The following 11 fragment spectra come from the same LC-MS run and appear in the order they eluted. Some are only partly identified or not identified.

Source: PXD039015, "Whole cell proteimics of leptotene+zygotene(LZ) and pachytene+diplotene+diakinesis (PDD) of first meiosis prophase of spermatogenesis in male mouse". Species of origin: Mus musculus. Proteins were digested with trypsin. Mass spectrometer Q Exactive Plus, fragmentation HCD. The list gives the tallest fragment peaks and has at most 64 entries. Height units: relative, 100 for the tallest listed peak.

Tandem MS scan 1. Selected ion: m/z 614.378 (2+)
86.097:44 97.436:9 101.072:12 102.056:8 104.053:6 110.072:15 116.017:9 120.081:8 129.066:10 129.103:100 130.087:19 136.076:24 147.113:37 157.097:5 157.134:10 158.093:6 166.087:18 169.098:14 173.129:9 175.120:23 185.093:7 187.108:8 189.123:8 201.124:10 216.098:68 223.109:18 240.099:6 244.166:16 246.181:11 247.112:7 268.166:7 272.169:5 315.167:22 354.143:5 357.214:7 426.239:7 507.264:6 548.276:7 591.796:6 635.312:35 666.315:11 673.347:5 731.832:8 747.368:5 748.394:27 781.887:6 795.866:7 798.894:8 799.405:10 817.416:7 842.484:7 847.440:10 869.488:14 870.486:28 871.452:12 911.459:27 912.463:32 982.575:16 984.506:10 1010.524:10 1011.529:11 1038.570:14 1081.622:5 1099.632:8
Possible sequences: {"KGVQQAASVLVK": "90%"}
Calculated mass: 1226.7347 Da | Backbone bonds with an ion: 4 of 11 | Protein: Probable ATP-dependent DNA helicase HFM1 (Hfm1, D3Z4R1) | Neutral mass: 1226.741 Da
Marked peaks:
147.113,y1
246.181,y2
1099.632,y11
869.488,b9
982.575,b10
1081.622,b11
129.103,y1-H2O
130.087,y1-NH3
169.098,b2-NH3
268.166,b3-NH3
426.239,b9-H2O^2
86.097,immonium L/I
101.072,immonium Q

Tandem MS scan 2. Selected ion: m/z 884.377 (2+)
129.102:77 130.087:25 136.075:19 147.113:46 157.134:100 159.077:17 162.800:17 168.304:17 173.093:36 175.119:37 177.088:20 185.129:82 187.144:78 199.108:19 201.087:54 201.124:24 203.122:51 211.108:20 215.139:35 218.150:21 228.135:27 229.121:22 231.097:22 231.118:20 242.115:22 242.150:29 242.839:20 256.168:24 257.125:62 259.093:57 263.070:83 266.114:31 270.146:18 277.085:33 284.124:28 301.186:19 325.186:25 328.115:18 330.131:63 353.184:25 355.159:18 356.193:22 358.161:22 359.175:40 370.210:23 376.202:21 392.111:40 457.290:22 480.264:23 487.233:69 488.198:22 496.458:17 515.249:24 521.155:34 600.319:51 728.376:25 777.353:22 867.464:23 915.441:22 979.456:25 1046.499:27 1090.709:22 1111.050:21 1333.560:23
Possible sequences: {"MVQQLQEDVDM(ox)EEAS": "99%"}
Calculated mass: 1766.7339 Da | Backbone bonds with an ion: 6 of 14 | Neutral mass: 1766.739 Da
Marked peaks:
177.088,y2
231.118,b2
359.175,b3
487.233,b4
600.319,b5
728.376,b6
159.077,y2-H2O
203.122,a2

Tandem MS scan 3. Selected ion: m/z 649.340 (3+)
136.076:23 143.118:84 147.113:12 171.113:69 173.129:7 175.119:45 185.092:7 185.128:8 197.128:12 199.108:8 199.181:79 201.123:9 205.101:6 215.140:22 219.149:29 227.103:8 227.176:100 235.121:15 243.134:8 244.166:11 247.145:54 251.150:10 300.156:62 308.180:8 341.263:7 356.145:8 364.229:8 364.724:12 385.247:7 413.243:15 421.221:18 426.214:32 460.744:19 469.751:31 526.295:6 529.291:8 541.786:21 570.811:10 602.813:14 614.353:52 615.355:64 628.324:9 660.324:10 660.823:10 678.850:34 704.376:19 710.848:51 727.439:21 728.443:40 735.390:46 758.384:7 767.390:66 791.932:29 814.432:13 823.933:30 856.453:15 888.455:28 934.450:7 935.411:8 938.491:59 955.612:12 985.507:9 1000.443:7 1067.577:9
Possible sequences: {"GLEILTDM(ox)SRPVQLSDR": "99%"}
Calculated mass: 1944.9939 Da | Backbone bonds with an ion: 8 of 16 | Protein: T-complex protein 1 subunit delta (Cct4, P80315) | Neutral mass: 1944.998 Da
Marked peaks:
175.119,y1
529.291,y9^2
602.813,y10^2
660.324,y11^2
710.848,y12^2
767.390,y13^2
823.933,y14^2
888.455,y15^2
171.113,b2
300.156,b3
413.243,b4
570.811,y10-CH4SO^2
628.324,y11-CH4SO^2
678.850,y12-CH4SO^2
735.390,y13-CH4SO^2
758.384,y13-H2O^2
791.932,y14-CH4SO^2
856.453,y15-CH4SO^2
143.118,a2
385.247,a4
660.823,y11^2 M+1

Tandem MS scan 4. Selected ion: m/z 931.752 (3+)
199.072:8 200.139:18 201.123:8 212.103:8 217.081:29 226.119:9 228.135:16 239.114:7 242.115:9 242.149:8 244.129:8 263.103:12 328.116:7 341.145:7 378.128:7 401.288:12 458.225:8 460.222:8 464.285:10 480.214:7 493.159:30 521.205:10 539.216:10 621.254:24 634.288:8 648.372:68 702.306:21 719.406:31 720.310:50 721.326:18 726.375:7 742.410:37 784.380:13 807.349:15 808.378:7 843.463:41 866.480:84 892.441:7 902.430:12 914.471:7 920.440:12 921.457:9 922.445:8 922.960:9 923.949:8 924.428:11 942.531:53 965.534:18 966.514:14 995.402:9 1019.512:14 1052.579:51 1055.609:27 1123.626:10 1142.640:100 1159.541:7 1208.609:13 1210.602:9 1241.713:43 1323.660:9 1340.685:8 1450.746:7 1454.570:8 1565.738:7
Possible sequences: {"SEDDSAKFDSNEEDTASVFAPSFGLK": "90%"}
Calculated mass: 2792.2301 Da | Backbone bonds with an ion: 10 of 25 | Protein: DNA topoisomerase 2-beta (Top2b, Q64511) | Neutral mass: 2792.234 Da
Marked peaks:
464.285,y4
648.372,y6
719.406,y7
866.480,y8
965.534,y9
1052.579,y10
1123.626,y11
217.081,b2
995.402,b9
1454.570,b13
1450.746,y14-H2O
199.072,b2-H2O

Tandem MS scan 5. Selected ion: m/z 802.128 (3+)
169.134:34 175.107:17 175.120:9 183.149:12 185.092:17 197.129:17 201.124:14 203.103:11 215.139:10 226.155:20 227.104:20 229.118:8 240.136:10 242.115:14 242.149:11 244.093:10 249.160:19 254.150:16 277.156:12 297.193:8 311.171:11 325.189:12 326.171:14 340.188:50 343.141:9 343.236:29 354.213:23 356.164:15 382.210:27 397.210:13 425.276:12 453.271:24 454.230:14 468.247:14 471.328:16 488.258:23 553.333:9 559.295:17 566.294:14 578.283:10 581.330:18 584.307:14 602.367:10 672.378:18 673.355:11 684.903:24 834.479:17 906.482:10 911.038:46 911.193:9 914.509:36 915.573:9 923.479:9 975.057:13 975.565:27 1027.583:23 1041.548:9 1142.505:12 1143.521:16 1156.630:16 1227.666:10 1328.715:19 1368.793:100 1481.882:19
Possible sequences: {"TTGPVGAPELLPLDQLSLMKPVK": "90%"}
Calculated mass: 2403.3447 Da | Backbone bonds with an ion: 9 of 22 | Protein: Transcriptional-regulating factor 1 (Trerf1, Q8BXJ2) | Neutral mass: 2403.362 Da
Marked peaks:
343.236,y3
471.328,y4
602.367,y5
915.573,y8
1368.793,y12
684.903,y12^2
1481.882,y13
911.038,y16^2
975.057,y18^2
203.103,b2
584.307,b7
923.479,b10
185.092,b2-H2O
242.115,b3-H2O
566.294,b7-H2O
175.107,a2
254.150,internal GPV
311.171,internal GPVG
325.189,internal PVGA
326.171,internal PLD
340.188,internal PEL
453.271,internal PELL
454.230,internal PLDQ
975.565,y18^2 M+1

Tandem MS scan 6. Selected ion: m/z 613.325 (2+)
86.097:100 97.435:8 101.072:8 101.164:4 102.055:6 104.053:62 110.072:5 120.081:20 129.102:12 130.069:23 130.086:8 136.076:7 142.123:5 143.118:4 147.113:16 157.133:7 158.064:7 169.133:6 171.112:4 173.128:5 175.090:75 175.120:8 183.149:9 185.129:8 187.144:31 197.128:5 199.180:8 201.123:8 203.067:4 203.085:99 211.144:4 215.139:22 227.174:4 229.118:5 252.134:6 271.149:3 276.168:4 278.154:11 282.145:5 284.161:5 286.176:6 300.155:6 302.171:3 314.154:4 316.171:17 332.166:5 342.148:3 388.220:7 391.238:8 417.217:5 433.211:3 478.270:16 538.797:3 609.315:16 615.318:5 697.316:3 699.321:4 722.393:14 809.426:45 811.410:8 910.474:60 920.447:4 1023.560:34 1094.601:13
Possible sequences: {"MALTSLMSLMK": "99%"}
Calculated mass: 1224.6280 Da | Backbone bonds with an ion: 10 of 10 | Protein: Serine/threonine-protein kinase ATR (Atr, Q9JKK8) | Neutral mass: 1224.635 Da
Marked peaks:
147.113,y1
278.154,y2
391.238,y3
478.270,y4
609.315,y5
722.393,y6
809.426,y7
910.474,y8
1023.560,y9
1094.601,y10
203.085,b2
316.171,b3
417.217,b4
129.102,y1-H2O
130.086,y1-NH3
538.797,y10-H2O^2
175.090,a2
157.133,internal AL-CO
173.128,internal SL-CO
185.129,internal AL
187.144,internal LT-CO
197.128,internal LT-H2O
201.123,internal SL
215.139,internal LT
284.161,internal LTS-H2O
286.176,internal ALT
302.171,internal LTS
314.154,internal SLM-H2O
332.166,internal SLM
433.211,internal TSLM
86.097,immonium L/I
104.053,immonium M

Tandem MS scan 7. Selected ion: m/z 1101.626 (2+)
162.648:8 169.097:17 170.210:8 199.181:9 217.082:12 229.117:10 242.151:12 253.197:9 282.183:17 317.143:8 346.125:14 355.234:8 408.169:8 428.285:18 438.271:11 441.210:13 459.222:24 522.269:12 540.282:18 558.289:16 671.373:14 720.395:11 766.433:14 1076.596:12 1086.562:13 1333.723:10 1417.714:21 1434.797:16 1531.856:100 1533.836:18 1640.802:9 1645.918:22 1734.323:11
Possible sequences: {"STQAAVLPPASIGFTFSVPLAK": "90%"}
Calculated mass: 2201.2096 Da | Backbone bonds with an ion: 6 of 21 | Protein: Nuclear pore complex protein Nup153 (Nup153, E9Q3G8) | Neutral mass: 2201.237 Da
Marked peaks:
428.285,y4
1434.797,y14
1531.856,y15
766.433,y15^2
317.143,b3
459.222,b5
558.289,b6
671.373,b7
441.210,b5-H2O
540.282,b6-H2O
169.097,internal PA
242.151,internal AAV
282.183,internal PLA
355.234,internal AAVL

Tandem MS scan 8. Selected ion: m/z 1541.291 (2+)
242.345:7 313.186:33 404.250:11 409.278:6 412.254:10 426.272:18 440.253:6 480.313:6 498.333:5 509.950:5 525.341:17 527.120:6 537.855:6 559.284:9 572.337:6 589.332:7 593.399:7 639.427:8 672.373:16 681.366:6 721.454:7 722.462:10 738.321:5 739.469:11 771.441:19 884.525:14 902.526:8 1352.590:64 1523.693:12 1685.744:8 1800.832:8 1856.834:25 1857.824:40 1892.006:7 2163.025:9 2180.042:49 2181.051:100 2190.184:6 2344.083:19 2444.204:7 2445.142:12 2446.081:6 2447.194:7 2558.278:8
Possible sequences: {"AQILVLTYPLIGNYGIPSDEEDEFGLSK": "90%"}
Calculated mass: 3080.5594 Da | Backbone bonds with an ion: 9 of 27 | Protein: Multifunctional protein CAD (Cad, B2RQC6) | Neutral mass: 3080.567 Da
Marked peaks:
404.250,y4
1352.590,y12
1685.744,y15
1856.834,y17
2180.042,y20
313.186,b3
426.272,b4
525.341,b5
739.469,b7
902.526,b8
2163.025,y20-NH3
721.454,b7-H2O
884.525,b8-H2O
1857.824,y17 M+1
2181.051,y20 M+1

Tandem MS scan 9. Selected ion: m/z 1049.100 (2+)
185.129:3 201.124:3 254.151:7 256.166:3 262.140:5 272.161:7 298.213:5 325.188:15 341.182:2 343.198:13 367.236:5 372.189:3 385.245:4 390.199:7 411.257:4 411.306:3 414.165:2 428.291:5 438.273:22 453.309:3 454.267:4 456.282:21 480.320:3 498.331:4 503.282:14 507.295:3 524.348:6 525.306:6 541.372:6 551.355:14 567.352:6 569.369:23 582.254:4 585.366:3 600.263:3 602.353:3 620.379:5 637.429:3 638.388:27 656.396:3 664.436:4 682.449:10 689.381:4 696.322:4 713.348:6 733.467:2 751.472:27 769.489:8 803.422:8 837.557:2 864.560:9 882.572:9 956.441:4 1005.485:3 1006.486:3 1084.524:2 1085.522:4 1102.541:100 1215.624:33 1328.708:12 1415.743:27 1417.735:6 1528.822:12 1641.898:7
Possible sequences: {"LSALALLSLLPSDNSVIQDK": "99%"}
Calculated mass: 2096.1729 Da | Backbone bonds with an ion: 16 of 19 | Protein: Importin-11 (Ipo11, Q8K2V6) | Neutral mass: 2096.185 Da
Marked peaks:
262.140,y2
390.199,y3
503.282,y4
602.353,y5
689.381,y6
803.422,y7
1005.485,y9
1102.541,y10
1215.624,y11
1328.708,y12
1415.743,y13
1528.822,y14
1641.898,y15
201.124,b2
272.161,b3
385.245,b4
456.282,b5
569.369,b6
682.449,b7
769.489,b8
882.572,b9
372.189,y3-H2O
1084.524,y10-H2O
1085.522,y10-NH3
254.151,b3-H2O
367.236,b4-H2O
438.273,b5-H2O
551.355,b6-H2O
664.436,b7-H2O
751.472,b8-H2O
864.560,b9-H2O
428.291,a5
541.372,a6
185.129,internal AL
256.166,internal ALA
298.213,internal LAL
343.198,internal SALA
411.257,internal SLLP
414.165,internal PSDN
600.263,internal PSDNSV
1006.486,y9 M+1

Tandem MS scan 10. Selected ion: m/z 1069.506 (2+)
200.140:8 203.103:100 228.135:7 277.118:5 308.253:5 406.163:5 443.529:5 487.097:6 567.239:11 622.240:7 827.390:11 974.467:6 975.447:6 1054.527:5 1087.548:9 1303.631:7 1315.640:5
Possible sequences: {"NIPPGAEDFIFITDFEEPS": "60%"}
Neutral mass: 2136.997 Da
Marked peaks:
203.103,y2
228.135,b2
1054.527,b10
200.140,a2
277.118,internal FE
406.163,internal FEE
567.239,internal PPGAED

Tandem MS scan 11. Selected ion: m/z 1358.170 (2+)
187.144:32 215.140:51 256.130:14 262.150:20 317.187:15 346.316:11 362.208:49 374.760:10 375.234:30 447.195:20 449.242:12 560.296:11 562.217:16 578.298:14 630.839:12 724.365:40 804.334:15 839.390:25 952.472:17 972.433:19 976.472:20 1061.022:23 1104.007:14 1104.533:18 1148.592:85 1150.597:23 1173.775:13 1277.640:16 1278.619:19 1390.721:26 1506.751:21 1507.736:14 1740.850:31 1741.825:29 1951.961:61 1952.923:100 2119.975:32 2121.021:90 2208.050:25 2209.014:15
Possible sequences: {"TLFFSPAPDSFDLEPVLDSFDLSR": "99%"}
Calculated mass: 2714.3116 Da | Backbone bonds with an ion: 13 of 23 | Protein: Selenocysteine-specific elongation factor (Eefsec, Q9JHW4) | Neutral mass: 2714.325 Da
Marked peaks:
262.150,y2
375.234,y3
724.365,y6
839.390,y7
952.472,y8
1148.592,y10
1277.640,y11
1390.721,y12
1951.961,y17
1104.007,y20^2
215.140,b2
362.208,b3
976.472,b9
578.298,b5-H2O
2208.050,b20-H2O
187.144,a2
256.130,internal SPA
562.217,internal PDSFD